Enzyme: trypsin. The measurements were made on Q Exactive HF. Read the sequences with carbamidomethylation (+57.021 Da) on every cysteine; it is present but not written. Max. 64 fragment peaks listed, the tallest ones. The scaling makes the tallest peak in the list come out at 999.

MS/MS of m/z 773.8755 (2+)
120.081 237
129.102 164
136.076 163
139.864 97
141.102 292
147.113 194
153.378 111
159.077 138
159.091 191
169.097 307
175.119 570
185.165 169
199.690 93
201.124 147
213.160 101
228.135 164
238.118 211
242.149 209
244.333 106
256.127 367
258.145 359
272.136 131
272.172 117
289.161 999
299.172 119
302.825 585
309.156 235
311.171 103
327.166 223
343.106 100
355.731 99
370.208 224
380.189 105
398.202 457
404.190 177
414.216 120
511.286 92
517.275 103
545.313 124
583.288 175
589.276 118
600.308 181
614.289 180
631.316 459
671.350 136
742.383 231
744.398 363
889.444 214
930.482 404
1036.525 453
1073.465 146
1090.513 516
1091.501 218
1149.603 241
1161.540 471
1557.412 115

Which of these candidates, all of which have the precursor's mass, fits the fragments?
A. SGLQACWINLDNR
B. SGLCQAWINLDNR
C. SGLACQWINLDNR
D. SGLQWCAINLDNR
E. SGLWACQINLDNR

Answer: A
For the b and y ions, the match counts are 10 for A, 8 for B, 8 for C, 8 for D and 7 for E.

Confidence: secure
Fragment annotation: 159.09: imm(W), 175.12: y1, 258.15: b3, 272.14: y2-NH3, 289.16: y2, 299.17: internal-GLQ, 370.21: internal-GLQA, 404.19: y3, 414.22: internal-WIN, 517.28: y4, 614.29: y5-NH3, 631.32: y5, 744.40: y6, 930.48: y7, 1090.51: y8, 1161.54: y9